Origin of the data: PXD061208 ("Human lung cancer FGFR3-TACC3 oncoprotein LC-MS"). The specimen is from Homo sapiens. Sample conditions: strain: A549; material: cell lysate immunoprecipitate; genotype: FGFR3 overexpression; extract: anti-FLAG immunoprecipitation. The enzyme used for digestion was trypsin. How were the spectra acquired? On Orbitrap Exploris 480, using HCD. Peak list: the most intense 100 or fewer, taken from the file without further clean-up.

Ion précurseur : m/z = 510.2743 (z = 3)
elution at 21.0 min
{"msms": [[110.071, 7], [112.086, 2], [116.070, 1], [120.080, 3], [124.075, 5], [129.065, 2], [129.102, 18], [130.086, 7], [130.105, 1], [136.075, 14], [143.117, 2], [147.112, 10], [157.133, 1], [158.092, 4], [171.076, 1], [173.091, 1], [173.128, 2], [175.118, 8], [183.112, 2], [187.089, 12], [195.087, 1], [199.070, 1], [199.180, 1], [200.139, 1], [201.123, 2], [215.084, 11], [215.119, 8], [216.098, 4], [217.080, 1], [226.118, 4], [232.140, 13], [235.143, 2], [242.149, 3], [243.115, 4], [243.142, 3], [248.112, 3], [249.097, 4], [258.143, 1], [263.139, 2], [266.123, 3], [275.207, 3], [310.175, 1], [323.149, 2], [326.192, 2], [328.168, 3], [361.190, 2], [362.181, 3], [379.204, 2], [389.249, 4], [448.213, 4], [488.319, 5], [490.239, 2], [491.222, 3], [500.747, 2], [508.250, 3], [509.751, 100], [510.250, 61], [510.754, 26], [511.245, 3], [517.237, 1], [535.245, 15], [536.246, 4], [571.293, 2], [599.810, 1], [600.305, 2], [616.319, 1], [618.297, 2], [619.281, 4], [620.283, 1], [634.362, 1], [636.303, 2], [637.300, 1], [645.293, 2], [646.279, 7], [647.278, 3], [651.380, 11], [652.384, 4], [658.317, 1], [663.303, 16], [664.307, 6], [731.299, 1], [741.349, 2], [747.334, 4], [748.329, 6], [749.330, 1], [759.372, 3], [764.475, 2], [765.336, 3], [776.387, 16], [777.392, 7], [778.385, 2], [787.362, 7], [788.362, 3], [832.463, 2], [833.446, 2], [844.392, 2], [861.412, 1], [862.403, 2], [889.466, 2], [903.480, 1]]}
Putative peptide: QHLEQEIYVNKK (0.99)
Modifications: none
Formula: C68H109N19O21
Calculated monoisotopic mass: 1527.8045 Da
Matched intensity: 25%
Bond coverage: 10 of 11
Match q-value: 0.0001
Observed mass: 1527.801 Da
Order not shown by the fragments: Q1-H2
Peak annotations: H immonium = 110.071; y1-H2O+ = 129.102; y1-NH3+ = 130.086; y1-H2O+ isotope = 130.105; Y immonium = 136.075; y1+ = 147.112; b2-H2O+ = 248.112; b2-NH3+ = 249.097; b2+ = 266.123; y2+ = 275.207; y5++ = 326.192; b3-H2O+ = 361.190; b3-NH3+ = 362.181; b3+ = 379.204; y3+ = 389.249; y4+ = 488.319; b4-H2O+ = 490.239; b4-NH3+ = 491.222; b4+ = 508.250; b5-H2O+ = 618.297; b5-NH3+ = 619.281; b5-NH3+ isotope = 620.283; y5-NH3+ = 634.362; b5+ = 636.303; b5+ isotope = 637.300; y5+ = 651.380; y5+ isotope = 652.384; b6-H2O+ = 747.334; b6-NH3+ = 748.329; b6-NH3+ isotope = 749.330; y6+ = 764.475; b6+ = 765.336; b7-NH3+ = 861.412